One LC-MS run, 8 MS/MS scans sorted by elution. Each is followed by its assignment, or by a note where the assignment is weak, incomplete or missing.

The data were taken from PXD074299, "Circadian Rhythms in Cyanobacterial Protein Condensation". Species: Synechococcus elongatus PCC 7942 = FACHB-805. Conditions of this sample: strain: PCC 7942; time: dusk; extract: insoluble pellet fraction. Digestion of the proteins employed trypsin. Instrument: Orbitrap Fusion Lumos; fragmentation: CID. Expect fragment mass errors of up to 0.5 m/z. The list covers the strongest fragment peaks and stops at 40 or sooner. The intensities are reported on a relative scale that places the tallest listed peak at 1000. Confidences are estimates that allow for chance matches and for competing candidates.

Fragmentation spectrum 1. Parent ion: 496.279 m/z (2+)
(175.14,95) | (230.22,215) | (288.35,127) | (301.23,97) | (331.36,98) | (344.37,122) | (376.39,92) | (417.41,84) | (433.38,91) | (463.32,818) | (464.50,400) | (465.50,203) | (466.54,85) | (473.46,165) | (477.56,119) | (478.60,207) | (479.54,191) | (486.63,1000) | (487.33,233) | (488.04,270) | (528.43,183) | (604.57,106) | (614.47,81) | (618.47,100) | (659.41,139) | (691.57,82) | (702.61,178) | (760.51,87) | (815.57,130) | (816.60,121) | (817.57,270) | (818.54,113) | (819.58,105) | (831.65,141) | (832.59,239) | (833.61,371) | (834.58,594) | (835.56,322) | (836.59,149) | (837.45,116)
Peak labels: 175.14 -> y1 +R; 528.43 -> y5; 691.57 -> y6 +Y; 301.23 -> b1 +[TMT6plex]-A; 618.47 -> b4 +YPG; 817.57 -> b6 +QA; 487.33 -> parent-H2O²⁺; 818.54 -> b6+i
Sequence: [TMT6plex]-AYPGQAR - probable, 95%
Explained intensity: 14%
Bond coverage: 4 of 6
Organism: Synechococcus elongatus

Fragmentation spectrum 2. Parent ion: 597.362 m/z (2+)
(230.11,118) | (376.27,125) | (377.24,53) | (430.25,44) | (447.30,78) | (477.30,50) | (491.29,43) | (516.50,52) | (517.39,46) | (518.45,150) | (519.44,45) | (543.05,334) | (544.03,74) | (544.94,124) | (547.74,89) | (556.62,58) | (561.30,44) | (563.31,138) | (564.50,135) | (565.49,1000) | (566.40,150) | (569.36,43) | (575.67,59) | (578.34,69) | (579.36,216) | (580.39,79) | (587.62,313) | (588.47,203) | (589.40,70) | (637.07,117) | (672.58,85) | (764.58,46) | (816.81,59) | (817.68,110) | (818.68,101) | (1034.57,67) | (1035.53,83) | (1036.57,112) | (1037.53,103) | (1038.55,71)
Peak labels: 376.27 -> y1 +K[TMT6plex]; 477.30 -> y2 +T; 764.58 -> y5 +SAE
Sequence: [TMT6plex]-SLSAETK[TMT6plex] - probable, 90%
Explained intensity: 4%
Bond coverage: 3 of 6

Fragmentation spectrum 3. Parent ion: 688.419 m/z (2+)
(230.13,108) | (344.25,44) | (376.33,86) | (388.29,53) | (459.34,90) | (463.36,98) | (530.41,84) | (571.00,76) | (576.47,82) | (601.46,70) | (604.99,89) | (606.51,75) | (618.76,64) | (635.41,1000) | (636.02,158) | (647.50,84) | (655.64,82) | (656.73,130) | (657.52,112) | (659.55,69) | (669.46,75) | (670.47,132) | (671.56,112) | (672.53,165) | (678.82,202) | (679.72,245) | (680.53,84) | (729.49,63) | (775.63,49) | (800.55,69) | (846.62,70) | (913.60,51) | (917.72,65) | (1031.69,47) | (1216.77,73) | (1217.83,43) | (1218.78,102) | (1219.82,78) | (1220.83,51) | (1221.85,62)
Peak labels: 376.33 -> y1 +K[TMT6plex]; 463.36 -> y2 +S; 576.47 -> y3 +L; 647.50 -> y4 +A; 775.63 -> y5 +Q; 846.62 -> y6 +A; 917.72 -> y7 +A; 388.29 -> b2 +[TMT6plex]-SA; 459.34 -> b3 +A; 530.41 -> b4 +A; 601.46 -> b5 +A; 729.49 -> b6 +Q; 800.55 -> b7 +A; 913.60 -> b8 +L; 679.72 -> parent-H2O²⁺
Sequence: [TMT6plex]-SAAAAQALSK[TMT6plex] - confident, 99%
Explained intensity: 28%
Bond coverage: 8 of 9
Organism: Synechococcus elongatus

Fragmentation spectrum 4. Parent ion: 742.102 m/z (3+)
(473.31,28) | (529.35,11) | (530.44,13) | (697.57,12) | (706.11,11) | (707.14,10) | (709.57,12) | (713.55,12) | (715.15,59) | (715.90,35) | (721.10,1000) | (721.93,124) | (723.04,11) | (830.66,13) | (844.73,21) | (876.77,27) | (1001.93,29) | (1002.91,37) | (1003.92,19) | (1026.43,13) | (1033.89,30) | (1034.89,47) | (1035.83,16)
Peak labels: 473.31 -> y2 +PK[TMT6plex]; 876.77 -> b11²⁺
Sequence: [TMT6plex]-YGRPM[Oxidation]LGC[Carbamidomethyl]TIK[TMT6plex]PK[TMT6plex] - possible, 60%

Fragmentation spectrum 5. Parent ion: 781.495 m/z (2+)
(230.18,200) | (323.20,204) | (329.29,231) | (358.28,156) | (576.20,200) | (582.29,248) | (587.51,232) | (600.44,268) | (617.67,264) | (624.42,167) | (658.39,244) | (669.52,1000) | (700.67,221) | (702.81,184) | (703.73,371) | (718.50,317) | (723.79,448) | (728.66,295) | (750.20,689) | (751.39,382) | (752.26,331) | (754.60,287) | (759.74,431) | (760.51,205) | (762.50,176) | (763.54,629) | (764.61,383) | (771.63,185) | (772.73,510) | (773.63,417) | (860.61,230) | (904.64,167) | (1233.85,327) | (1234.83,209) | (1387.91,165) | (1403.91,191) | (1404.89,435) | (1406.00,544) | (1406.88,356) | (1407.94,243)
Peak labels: 658.39 -> y6; 582.29 -> y8²⁺ +FK[TMT6plex]; 1233.85 -> y9 +A; 617.67 -> y9²⁺; 329.29 -> b1 +[TMT6plex]-V; 904.64 -> b4 +AFK[TMT6plex]; 587.51 -> b7²⁺ +PTA; 1387.91 -> b9 +TI; 772.73 -> parent-H2O²⁺; 1234.83 -> y9+i
Sequence: [TMT6plex]-VAFK[TMT6plex]PTATIR - probable, 90%
Explained intensity: 20%
Bond coverage: 5 of 9

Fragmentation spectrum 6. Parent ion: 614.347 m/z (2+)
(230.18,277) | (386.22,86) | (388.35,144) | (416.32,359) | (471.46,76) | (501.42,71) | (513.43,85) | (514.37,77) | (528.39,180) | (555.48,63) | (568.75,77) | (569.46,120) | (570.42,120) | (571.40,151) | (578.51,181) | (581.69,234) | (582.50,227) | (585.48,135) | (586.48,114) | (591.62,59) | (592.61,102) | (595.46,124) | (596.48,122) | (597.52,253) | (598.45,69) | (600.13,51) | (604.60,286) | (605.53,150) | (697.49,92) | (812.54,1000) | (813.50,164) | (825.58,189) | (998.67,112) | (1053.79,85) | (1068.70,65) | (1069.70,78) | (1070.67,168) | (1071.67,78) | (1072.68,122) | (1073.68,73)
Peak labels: 812.54 -> y7; 416.32 -> b1 +[TMT6plex]-W; 513.43 -> b2 +P; 697.49 -> b4 +LA; 825.58 -> b5 +Q; 1053.79 -> b7 +PM; 386.22 -> y3-NH3; 388.35 -> a1; 813.50 -> y7+i
Sequence: [TMT6plex]-WPLAQPMR - confident, 98%
Explained intensity: 35%
Bond coverage: 5 of 7

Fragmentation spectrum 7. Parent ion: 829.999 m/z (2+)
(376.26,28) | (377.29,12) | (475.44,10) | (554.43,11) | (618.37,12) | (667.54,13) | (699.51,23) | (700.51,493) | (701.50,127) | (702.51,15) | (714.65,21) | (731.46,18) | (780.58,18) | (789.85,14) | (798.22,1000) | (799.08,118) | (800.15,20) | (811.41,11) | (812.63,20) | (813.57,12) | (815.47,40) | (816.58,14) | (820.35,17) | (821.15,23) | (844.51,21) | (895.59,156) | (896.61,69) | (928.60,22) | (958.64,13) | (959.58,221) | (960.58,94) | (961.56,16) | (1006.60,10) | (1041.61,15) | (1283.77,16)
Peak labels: 376.26 -> y1 +K[TMT6plex]; 700.51 -> y4 +PQV; 815.47 -> y5 +D; 928.60 -> y6 +L; 618.37 -> b3 +[TMT6plex]-M[Oxidation]LQ; 731.46 -> b4 +L; 844.51 -> b5 +L; 959.58 -> b6 +D; 1283.77 -> b9 +PQV; 821.15 -> parent-H2O²⁺; 701.50 -> y4+i; 960.58 -> b6+i
Sequence: [TMT6plex]-M[Oxidation]LQLLDPQVK[TMT6plex] - confident, 99%
Explained intensity: 41%
Bond coverage: 5 of 9

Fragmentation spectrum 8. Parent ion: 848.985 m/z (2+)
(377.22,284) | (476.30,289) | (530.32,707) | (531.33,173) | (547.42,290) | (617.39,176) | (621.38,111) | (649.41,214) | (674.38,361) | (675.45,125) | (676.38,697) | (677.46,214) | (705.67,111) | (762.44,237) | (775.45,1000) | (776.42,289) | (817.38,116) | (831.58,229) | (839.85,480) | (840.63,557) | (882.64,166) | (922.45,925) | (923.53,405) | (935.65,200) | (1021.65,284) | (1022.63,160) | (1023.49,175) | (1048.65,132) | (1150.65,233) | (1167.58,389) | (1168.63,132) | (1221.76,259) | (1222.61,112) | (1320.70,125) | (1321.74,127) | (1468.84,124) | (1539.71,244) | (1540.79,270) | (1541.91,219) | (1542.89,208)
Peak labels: 935.65 -> y8; 1048.65 -> y9 +L; 649.41 -> b4; 762.44 -> b5 +L; 547.42 -> y4-NH3; 674.38 -> y5-H2O; 621.38 -> a4; 831.58 -> b6-H2O or y7-NH3; 839.85 -> parent-H2O²⁺
Sequence: [TMT6plex]-AANYLSVGQIYLR - possible, 60%